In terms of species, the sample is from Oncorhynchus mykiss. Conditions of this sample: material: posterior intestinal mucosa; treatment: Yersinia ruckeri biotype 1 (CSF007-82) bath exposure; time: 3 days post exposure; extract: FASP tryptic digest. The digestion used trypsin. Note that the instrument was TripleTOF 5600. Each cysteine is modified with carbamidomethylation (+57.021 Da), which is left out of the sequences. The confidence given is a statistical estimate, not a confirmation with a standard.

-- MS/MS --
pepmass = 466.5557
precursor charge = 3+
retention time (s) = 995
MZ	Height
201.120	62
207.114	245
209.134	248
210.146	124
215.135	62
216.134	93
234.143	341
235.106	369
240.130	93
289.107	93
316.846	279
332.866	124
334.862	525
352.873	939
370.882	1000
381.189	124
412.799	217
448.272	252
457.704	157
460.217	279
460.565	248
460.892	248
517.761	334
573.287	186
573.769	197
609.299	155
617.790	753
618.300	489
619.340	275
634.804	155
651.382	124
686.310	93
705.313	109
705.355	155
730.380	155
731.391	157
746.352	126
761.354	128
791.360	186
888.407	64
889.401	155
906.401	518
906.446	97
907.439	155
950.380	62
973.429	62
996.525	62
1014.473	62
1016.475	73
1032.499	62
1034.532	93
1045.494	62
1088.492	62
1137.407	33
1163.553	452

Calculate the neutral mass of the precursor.
1396.645 Da, found by subtracting 1.00728 from the m/z and multiplying the difference by 3.

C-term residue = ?
That is lysine (K).

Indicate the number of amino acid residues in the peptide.
Its length is 13 residues.

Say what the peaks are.
234.143 y2 | 448.272 y4 | 619.340 y6 | 906.401 y9 | 517.761 y10²⁺ | 1163.553 y11 | 617.790 y12²⁺ | 235.106 b2 | 950.380 b9 | 216.134 y2-H2O | 888.407 y9-H2O | 889.401 y9-NH3 | 1016.475 y10-H2O | 573.769 y11-NH3²⁺ | 207.114 a2

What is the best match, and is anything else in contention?
YAEKDGDGNTLSK - 99%

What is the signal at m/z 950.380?
m/z 950.380 corresponds to b9, i.e. the first 9 residues (YAEKDGDGN), charge 1+.

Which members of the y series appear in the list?
y2, y4, y6, y9, y10, y11 and y12.

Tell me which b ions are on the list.
b2 and b9.

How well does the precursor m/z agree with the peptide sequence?
The theoretical m/z is 466.5563, which gives an error of -1.3 ppm.